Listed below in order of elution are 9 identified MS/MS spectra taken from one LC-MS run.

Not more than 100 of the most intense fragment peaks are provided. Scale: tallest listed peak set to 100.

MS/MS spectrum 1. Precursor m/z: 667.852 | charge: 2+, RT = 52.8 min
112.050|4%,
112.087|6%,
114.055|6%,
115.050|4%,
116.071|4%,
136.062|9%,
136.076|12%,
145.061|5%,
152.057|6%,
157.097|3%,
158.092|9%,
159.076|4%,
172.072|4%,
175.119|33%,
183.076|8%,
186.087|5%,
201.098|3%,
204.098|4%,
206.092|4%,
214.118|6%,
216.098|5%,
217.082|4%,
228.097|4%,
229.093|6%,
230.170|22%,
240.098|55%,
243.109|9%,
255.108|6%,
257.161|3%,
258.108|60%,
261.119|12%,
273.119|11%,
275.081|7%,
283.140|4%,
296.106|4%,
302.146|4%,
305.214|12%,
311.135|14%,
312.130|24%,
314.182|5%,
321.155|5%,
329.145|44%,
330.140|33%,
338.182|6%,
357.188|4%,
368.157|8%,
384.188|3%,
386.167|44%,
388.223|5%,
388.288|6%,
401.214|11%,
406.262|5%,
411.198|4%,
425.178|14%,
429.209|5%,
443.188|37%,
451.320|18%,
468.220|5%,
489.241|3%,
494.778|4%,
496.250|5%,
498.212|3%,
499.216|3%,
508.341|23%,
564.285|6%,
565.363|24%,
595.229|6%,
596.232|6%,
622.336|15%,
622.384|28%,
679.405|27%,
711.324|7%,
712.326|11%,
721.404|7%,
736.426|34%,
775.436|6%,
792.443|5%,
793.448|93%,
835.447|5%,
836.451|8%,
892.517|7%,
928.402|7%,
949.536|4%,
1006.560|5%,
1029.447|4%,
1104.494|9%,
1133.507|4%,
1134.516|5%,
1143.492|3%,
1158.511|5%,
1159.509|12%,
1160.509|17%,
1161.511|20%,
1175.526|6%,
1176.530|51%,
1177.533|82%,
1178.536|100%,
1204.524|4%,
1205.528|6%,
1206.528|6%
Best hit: (ac)-ASGAGGVGGGGGGK(tmtpro) (0.99)
Bonds covered: 12 of 13 | Protein: Nuclear pore complex protein Nup153 (NUP153, P49790) | Protein's organism: Homo sapiens
Interpreted peaks:
b(1): 114.055
internal GG: 115.050
internal SG: 145.061
internal GV: 157.097
internal GGG: 172.072
b(2)-H2O: 183.076
internal GAG: 186.087
internal GGV: 214.118
internal SGA: 216.098
internal GGGG: 229.093
b(3)-H2O: 240.098
internal GAGG: 243.109
b(3): 258.108
internal SGAG: 273.119
tag ion: 305.214
b(4)-H2O: 311.135
b(4): 329.145
b(5)-H2O: 368.157
b(5): 386.167
b(6)-H2O: 425.178
b(6): 443.188
y(1): 451.320
y(2): 508.341
y(3): 565.363
y(4): 622.384
y(5): 679.405
y(6): 736.426
y(7): 793.448
y(8): 892.517
y(9): 949.536
y(10): 1006.560
Likely co-fragmented peptide: (tmtpro)-TSEVNC(cam)YR/2 at m/z 666.83, with y(1) 175.119, y(2) 338.182, y(3) 498.212, b(3) 622.336, y(5) 711.324, b(4) 721.404, b(5) 835.447

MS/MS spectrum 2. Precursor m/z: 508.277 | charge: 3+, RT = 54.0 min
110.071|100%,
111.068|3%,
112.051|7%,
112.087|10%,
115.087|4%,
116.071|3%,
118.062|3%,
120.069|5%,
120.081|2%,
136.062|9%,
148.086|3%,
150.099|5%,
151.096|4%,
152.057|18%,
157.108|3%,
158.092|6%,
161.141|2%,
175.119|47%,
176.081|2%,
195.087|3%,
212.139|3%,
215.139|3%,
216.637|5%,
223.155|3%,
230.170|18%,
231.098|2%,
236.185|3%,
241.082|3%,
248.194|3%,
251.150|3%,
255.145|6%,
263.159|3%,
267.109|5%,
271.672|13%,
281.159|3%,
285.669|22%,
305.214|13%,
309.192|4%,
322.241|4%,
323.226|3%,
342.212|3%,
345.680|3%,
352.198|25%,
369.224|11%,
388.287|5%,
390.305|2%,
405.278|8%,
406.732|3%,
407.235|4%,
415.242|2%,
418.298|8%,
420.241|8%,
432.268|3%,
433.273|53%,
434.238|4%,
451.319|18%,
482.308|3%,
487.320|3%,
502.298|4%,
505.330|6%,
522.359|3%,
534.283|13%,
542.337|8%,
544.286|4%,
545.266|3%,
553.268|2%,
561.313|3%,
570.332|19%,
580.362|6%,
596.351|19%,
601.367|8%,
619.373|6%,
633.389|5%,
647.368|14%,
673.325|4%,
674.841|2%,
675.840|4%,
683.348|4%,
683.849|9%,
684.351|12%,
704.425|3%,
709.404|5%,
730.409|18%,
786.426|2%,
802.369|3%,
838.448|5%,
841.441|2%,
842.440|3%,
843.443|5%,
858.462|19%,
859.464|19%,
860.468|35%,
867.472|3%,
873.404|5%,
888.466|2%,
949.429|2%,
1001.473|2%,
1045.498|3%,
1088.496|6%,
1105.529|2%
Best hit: (tmtpro)-LSQAEEETRR (0.99)
Bonds covered: 8 of 9 | Protein: Protein HEXIM2 (HEXIM2, Q96MH2) | Protein's organism: Homo sapiens
Interpreted peaks:
immonium R-NH3: 112.087
y(1)-H2O: 157.108
y(1)-NH3: 158.092
y(1): 175.119
y(3)^2: 216.637
y(4)^2: 281.159
tag ion: 305.214
y(5)^2: 345.680
a(1): 390.305
y(3)-NH3: 415.242
b(1): 418.298
y(3): 432.268
b(2)-H2O: 487.320
b(2): 505.330
y(4)-NH3: 544.286
y(9)^2: 553.268
y(4): 561.313
b(3): 633.389
y(5)-NH3: 673.325
b(4): 704.425
y(6)-NH3: 802.369
y(7)-NH3: 873.404
y(8)-NH3: 1001.473
y(9)-NH3: 1088.496
y(9): 1105.529

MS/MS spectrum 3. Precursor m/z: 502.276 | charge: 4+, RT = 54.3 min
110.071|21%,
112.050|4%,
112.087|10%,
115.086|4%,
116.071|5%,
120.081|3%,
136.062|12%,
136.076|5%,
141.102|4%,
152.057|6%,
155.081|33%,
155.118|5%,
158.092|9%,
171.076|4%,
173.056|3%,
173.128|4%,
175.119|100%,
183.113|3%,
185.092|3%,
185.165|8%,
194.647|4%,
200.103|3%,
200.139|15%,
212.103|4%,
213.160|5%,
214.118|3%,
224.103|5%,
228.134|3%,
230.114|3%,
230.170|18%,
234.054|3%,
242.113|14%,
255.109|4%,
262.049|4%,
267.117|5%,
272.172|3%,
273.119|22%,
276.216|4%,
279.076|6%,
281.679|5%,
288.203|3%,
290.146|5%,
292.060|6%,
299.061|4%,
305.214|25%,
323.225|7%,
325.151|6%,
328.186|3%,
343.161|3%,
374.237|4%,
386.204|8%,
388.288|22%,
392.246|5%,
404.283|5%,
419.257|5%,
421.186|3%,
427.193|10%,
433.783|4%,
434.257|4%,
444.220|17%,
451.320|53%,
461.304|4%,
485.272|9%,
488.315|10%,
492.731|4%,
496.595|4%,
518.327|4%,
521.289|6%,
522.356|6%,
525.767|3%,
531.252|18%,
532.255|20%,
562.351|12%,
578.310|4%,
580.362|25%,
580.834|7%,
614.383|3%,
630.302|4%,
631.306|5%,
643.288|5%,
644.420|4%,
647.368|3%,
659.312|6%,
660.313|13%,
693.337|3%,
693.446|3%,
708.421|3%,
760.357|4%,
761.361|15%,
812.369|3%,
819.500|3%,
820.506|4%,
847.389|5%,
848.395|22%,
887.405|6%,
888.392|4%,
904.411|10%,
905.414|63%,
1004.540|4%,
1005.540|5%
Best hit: (tmtpro)-SEGDGDK(tmtpro)EEK(tmtpro) (0.90)
Bonds covered: 6 of 9 | Protein: Serrate RNA effector molecule homolog (SRRT, Q9BXP5) | Protein's organism: Homo sapiens
Interpreted peaks:
y(2)-H2O^2: 281.679
tag ion: 305.214
b(1): 392.246
y(1): 451.320
b(2): 521.289
y(2)-H2O: 562.351
b(3): 578.310
y(2): 580.362
b(4): 693.337

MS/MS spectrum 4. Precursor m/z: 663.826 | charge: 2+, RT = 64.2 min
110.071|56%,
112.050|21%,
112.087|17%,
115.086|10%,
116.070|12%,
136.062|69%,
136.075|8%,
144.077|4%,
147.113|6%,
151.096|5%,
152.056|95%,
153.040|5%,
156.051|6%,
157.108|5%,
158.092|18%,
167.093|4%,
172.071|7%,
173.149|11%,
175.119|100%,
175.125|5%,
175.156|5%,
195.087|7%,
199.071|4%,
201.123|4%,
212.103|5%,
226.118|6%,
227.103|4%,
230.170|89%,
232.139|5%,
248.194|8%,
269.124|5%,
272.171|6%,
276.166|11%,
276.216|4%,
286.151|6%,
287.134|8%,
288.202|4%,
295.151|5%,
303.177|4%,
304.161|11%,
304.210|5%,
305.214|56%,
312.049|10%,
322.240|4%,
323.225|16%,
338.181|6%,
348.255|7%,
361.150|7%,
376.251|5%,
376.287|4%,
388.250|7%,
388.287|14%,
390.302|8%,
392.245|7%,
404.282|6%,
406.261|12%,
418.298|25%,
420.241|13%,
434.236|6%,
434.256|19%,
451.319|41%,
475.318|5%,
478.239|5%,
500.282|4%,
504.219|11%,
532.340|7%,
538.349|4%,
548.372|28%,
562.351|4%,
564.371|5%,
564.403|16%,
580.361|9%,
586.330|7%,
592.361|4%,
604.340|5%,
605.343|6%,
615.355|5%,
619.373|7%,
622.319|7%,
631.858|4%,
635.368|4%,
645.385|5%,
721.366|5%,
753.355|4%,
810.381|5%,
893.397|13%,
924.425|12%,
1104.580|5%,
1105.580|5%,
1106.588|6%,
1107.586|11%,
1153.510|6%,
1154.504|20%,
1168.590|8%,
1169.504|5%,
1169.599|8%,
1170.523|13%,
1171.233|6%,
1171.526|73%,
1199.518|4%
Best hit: (tmtpro)-EMGMGNVER (0.99)
Bonds covered: 7 of 8 | Protein: Midasin (MDN1, Q9NU22) | Protein's organism: Homo sapiens
Interpreted peaks:
immonium R-NH3: 112.087
y(1)-H2O: 157.108
y(1)-NH3: 158.092
y(1): 175.119
y(2)-H2O: 286.151
y(2)-NH3: 287.134
y(2): 304.161
tag ion: 305.214
a(1): 406.261
b(1): 434.256
b(3): 622.319
b(4): 753.355
b(5): 810.381
y(8): 893.397
b(6): 924.425

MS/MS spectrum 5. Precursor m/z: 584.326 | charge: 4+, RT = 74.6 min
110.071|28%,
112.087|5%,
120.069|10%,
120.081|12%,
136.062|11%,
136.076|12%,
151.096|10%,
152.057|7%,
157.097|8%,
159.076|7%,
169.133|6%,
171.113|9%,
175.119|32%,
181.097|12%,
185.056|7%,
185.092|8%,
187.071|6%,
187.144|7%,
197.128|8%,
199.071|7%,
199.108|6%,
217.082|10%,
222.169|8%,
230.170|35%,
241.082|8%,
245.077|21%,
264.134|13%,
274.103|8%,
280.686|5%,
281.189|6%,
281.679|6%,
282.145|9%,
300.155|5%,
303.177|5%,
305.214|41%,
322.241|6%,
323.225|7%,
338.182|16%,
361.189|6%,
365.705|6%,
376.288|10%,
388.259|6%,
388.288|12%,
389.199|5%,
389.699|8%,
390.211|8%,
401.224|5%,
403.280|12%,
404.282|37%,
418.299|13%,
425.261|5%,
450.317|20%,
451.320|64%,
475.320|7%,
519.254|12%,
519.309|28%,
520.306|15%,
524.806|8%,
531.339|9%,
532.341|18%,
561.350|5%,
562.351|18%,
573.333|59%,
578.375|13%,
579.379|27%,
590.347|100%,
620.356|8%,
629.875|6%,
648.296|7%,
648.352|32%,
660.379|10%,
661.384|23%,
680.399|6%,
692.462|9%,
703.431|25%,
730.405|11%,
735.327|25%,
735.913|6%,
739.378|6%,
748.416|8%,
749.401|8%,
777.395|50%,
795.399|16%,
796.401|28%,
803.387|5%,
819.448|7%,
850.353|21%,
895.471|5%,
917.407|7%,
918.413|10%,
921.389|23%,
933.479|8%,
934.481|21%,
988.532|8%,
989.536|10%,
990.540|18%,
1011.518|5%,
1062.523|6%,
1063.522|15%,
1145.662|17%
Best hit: (tmtpro)-VDEEPTTLPSGEAK(tmtpro)PR (0.99)
Bonds covered: 10 of 15
Interpreted peaks:
immonium R-NH3: 112.087
y(1): 175.119
internal SGE: 274.103
internal PTT-H2O: 282.145
internal PTT: 300.155
tag ion: 305.214
a(1): 376.288
y(4)^2: 388.259
b(1): 404.282
b(2): 519.309
y(7)^2: 524.806
y(8)^2: 573.333
a(3): 620.356
y(9)^2: 629.875
b(3): 648.352
y(10)^2: 680.399
a(4): 749.401
b(4): 777.395
y(8): 1145.662

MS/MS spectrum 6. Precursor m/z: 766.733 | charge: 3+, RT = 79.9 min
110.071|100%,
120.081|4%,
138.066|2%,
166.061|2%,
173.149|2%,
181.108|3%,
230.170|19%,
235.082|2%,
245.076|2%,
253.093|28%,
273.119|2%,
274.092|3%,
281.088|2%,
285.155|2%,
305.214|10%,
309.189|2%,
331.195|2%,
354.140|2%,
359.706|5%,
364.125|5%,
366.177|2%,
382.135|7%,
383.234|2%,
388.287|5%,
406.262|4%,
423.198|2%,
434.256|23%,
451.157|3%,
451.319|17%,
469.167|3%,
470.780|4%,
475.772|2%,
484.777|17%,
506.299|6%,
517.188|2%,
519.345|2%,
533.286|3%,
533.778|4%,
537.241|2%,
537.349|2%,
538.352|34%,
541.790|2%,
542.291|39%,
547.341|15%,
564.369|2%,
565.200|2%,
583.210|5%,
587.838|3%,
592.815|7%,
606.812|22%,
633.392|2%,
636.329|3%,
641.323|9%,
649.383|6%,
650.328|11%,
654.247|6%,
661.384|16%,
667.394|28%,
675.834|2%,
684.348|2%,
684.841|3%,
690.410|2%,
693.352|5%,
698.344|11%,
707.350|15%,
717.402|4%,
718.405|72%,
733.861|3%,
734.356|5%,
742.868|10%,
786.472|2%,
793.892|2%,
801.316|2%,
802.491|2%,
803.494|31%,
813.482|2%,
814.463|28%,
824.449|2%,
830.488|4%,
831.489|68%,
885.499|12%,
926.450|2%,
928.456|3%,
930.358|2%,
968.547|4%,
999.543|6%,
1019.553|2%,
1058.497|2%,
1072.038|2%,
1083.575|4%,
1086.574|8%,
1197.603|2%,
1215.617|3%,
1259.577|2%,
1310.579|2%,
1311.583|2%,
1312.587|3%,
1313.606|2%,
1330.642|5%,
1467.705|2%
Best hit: (tmtpro)-EINGIHDESNAFESK(tmtpro) (0.99)
Bonds covered: 14 of 14 | Protein: LIM domain only protein 7 (LMO7, Q8WWI1) | Protein's organism: Homo sapiens
Interpreted peaks:
immonium H: 110.071
immonium F: 120.081
internal DE: 245.076
internal HD: 253.093
internal SNA: 273.119
internal ING: 285.155
tag ion: 305.214
internal HDE-H2O: 364.125
internal IHD: 366.177
internal HDE: 382.135
a(1): 406.262
internal GIHD: 423.198
b(1): 434.256
y(1): 451.319
internal HDES: 469.167
b(6)-H2O^2: 475.772
b(6)^2: 484.777
a(2): 519.345
b(7)-H2O^2: 533.286
b(7)-NH3^2: 533.778
y(2): 538.352
b(7)^2: 542.291
b(2): 547.341
b(8)^2: 606.812
a(3): 633.392
b(9)-H2O^2: 641.323
y(3)-H2O: 649.383
b(9)^2: 650.328
b(3): 661.384
y(3): 667.394
a(4): 690.410
b(10)-H2O^2: 698.344
b(10)^2: 707.350
b(4): 718.405
b(11)-H2O^2: 733.861
y(10)^2: 734.356
b(11)^2: 742.868
a(5): 803.494
b(5)-H2O: 813.482
y(4): 814.463
b(5): 831.489
y(5): 885.499
b(6): 968.547
y(6): 999.543
b(7): 1083.575
y(7): 1086.574
y(8)-H2O: 1197.603
y(8): 1215.617
y(9)-NH3: 1313.606
y(9): 1330.642
y(10): 1467.705

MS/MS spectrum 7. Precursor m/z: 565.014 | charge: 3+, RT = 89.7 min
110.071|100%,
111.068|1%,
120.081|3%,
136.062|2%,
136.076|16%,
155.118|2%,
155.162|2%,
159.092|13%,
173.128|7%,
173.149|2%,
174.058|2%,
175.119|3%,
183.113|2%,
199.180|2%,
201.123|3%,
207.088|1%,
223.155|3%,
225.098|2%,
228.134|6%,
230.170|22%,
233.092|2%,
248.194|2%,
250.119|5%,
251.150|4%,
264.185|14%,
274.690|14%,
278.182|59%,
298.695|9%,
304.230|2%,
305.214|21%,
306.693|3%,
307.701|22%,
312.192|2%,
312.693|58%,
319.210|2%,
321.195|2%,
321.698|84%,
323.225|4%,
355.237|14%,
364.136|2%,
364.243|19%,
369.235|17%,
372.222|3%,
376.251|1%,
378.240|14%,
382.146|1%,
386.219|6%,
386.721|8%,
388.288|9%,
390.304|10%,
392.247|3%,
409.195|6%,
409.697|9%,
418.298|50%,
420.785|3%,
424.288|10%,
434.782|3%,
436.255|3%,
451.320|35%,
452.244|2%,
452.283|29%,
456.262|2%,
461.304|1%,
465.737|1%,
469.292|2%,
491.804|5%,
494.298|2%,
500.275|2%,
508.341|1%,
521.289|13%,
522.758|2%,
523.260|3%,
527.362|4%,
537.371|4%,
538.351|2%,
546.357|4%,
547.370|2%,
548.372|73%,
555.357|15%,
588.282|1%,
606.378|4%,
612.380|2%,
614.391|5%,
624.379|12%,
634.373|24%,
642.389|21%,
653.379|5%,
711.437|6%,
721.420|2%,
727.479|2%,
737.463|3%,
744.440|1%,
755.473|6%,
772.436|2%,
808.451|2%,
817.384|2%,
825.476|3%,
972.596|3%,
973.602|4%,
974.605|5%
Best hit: (tmtpro)-LHSIINYPK(tmtpro) (0.99)
Bonds covered: 8 of 8 | Protein: Arylsulfatase K (ARSK, Q6UWY0) | Protein's organism: Homo sapiens
Interpreted peaks:
immonium H: 110.071
immonium Y: 136.076
internal SI-CO: 173.128
internal SI-H2O: 183.113
internal SI: 201.123
internal HS-H2O: 207.088
internal HS: 225.098
internal IN: 228.134
y(2)^2: 274.690
b(2)^2: 278.182
tag ion: 305.214
b(3)-H2O^2: 312.693
b(3)^2: 321.698
b(4)-H2O^2: 369.235
b(4)^2: 378.240
a(1): 390.304
b(1): 418.298
b(5)^2: 434.782
y(1): 451.320
b(6)^2: 491.804
a(2): 527.362
y(2): 548.372
b(2): 555.357
a(3): 614.391
b(3)-H2O: 624.379
b(3): 642.389
y(3): 711.437
a(4): 727.479
b(4)-H2O: 737.463
b(4): 755.473
y(4)-NH3: 808.451
y(4): 825.476

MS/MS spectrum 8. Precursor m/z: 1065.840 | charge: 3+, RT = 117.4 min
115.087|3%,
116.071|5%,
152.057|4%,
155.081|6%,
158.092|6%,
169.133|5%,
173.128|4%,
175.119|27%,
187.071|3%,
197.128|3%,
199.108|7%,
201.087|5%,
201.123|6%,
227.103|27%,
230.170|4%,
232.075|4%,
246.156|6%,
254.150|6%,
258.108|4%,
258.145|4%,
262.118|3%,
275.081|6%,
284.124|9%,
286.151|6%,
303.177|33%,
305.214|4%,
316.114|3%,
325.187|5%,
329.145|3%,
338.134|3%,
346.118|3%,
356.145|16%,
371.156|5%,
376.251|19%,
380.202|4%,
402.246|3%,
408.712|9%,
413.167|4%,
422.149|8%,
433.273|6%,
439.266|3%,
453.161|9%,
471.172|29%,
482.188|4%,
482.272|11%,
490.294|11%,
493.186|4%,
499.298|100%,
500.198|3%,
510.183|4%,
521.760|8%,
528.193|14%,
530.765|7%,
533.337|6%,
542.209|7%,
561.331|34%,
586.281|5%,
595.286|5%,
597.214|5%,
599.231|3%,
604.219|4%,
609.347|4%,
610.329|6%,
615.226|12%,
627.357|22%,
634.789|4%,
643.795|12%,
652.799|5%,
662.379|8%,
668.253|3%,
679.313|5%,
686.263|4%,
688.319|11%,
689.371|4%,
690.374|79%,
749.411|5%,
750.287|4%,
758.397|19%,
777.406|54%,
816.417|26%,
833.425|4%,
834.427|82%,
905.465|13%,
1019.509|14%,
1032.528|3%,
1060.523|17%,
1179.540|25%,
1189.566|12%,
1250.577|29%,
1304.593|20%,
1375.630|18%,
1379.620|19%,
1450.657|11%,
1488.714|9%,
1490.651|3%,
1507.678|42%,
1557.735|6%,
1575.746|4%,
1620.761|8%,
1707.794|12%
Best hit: (tmtpro)-AGGAESGPEEDALSLGAEAC(cam)NFMQPVGAR (0.99)
Bonds covered: 27 of 28 | Protein: Synaptopodin 2-like protein (SYNPO2L, Q9H987) | Protein's organism: Homo sapiens
Interpreted peaks:
internal GP: 155.081
y(1)-NH3: 158.092
internal PV-CO: 169.133
internal LS-CO: 173.128
y(1): 175.119
internal DA: 187.071
internal PV: 197.128
internal PE-CO: 199.108
internal AE: 201.087
internal LS: 201.123
internal PE: 227.103
internal AC(cam): 232.075
y(2): 246.156
internal PVG: 254.150
internal GAE: 258.108
internal SLG: 258.145
internal NF: 262.118
internal C(cam)N: 275.081
internal GPE: 284.124
y(3)-NH3: 286.151
y(3): 303.177
tag ion: 305.214
internal EDA: 316.114
internal QPV: 325.187
internal GAEA: 329.145
internal PEE-H2O: 338.134
internal AC(cam)N: 346.118
internal PEE: 356.145
internal ESGP: 371.156
b(1): 376.251
y(4): 402.246
internal GPEE: 413.167
internal C(cam)NF: 422.149
b(2): 433.273
internal PEED: 471.172
y(5)-NH3: 482.272
b(3): 490.294
internal AC(cam)NF: 493.186
y(5): 499.298
a(4): 533.337
internal PEEDA: 542.209
b(4): 561.331
y(6)-NH3: 610.329
y(6): 627.357
a(5): 662.379
b(5): 690.374
a(6): 749.411
y(7): 758.397
b(6): 777.406
b(7)-H2O: 816.417
b(7): 834.427
y(8): 905.465
y(9): 1019.509
a(9): 1032.528
b(9): 1060.523
y(10): 1179.540
b(10): 1189.566
y(11): 1250.577
b(11): 1304.593
b(12): 1375.630
y(12): 1379.620
y(13): 1450.657
b(13): 1488.714
y(14)-NH3: 1490.651
y(14): 1507.678
b(14)-H2O: 1557.735
b(14): 1575.746
y(15): 1620.761
y(16): 1707.794

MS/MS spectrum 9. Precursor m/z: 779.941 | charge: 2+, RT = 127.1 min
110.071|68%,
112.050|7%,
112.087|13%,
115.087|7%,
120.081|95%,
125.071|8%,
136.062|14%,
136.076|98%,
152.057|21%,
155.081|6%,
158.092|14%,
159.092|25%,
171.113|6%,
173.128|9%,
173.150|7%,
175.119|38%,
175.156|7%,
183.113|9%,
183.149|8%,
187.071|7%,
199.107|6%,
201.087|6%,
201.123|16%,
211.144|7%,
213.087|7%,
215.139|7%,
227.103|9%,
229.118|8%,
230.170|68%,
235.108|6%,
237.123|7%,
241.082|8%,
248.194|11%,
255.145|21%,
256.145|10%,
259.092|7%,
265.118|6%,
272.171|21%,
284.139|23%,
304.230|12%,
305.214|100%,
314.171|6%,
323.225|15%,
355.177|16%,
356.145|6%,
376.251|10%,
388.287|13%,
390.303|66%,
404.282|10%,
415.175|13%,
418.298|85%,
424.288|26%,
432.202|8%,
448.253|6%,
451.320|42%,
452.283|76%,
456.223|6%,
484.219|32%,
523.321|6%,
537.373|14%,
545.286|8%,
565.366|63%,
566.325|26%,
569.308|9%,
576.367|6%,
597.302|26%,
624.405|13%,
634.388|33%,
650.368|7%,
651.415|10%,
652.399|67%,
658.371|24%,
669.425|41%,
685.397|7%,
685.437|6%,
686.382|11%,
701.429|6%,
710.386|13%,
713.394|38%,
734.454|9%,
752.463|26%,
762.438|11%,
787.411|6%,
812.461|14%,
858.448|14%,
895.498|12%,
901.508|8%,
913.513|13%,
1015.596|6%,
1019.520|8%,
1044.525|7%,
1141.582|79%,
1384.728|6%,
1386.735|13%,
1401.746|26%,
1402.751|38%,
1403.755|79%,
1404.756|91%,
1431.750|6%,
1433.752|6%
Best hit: (tmtpro)-LPWAELIC(cam)PR (0.99)
Bonds covered: 9 of 9 | Protein: Rho guanine nucleotide exchange factor 40 (ARHGEF40, Q8TER5) | Protein's organism: Homo sapiens
Interpreted peaks:
immonium R-NH3: 112.087
y(1)-NH3: 158.092
immonium W: 159.092
y(1): 175.119
y(2)-NH3: 255.145
y(2): 272.171
tag ion: 305.214
internal AEL: 314.171
internal PWA: 355.177
a(1): 390.303
y(3)-NH3: 415.175
b(1): 418.298
y(3): 432.202
internal PWAE: 484.219
y(4): 545.286
internal PWAEL: 597.302
y(5): 658.371
b(3): 701.429
internal PWAELI: 710.386
y(6): 787.411
y(7): 858.448
b(5): 901.508
y(8): 1044.525
y(9): 1141.582

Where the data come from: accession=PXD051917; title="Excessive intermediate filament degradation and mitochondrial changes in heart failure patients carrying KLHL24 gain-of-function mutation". Sample from Homo sapiens. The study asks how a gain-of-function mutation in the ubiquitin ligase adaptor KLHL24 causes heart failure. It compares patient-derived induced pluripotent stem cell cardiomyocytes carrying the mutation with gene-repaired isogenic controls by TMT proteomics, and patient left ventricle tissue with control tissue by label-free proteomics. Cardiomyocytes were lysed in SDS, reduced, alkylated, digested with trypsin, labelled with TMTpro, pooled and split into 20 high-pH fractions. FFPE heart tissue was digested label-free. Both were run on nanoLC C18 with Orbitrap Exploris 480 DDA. Peptides were generated by digestion with trypsin. Acquisition details: instrument Orbitrap Exploris 480, fragmentation HCD.